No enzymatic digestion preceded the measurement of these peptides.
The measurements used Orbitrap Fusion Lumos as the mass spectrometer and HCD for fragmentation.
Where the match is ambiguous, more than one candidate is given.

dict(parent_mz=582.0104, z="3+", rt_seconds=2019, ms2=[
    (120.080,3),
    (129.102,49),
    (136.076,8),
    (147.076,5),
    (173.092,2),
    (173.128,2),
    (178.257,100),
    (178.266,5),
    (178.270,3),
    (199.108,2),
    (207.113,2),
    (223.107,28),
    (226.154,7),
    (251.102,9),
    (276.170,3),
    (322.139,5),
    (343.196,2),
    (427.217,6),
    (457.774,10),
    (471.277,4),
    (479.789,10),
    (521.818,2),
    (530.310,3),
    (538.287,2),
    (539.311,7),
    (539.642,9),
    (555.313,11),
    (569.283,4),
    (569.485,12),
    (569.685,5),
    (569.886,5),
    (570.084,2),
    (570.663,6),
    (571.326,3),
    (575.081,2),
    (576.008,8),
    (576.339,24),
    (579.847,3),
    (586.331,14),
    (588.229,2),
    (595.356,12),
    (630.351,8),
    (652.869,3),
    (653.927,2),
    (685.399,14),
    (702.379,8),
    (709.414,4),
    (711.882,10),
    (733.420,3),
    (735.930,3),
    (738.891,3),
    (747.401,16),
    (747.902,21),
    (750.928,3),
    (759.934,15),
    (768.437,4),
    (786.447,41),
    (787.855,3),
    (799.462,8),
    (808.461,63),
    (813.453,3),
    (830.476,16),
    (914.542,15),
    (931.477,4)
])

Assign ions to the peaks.
y14²⁺: 808.461
y7: 786.447
b7: 830.476
y8: 914.542
y13²⁺: 759.934
y5: 586.331
y6: 685.399
y10²⁺: 595.356
b5: 555.313
y8²⁺: 457.774
b8²⁺: 479.789
y14³⁺ M+1: 539.642
b6: 702.379
precursor-H2O³⁺: 576.008
y14³⁺: 539.311
b2: 226.154
internal-PTLD: 427.217
y1: 147.076
y12²⁺: 709.414
y7-H2O: 768.437
b8-NH3²⁺: 471.277
y13-H2O²⁺: 750.928
F immonium: 120.080
b10²⁺: 579.847
y11²⁺: 652.869
internal-FK: 276.170
b7-NH3: 813.453
b9²⁺: 530.310
b5-NH3: 538.287
internal-PT: 199.108
y9²⁺: 521.818
y3: 343.196

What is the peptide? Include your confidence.
KPTLDFKKTVSRPVQ (confidence 99%)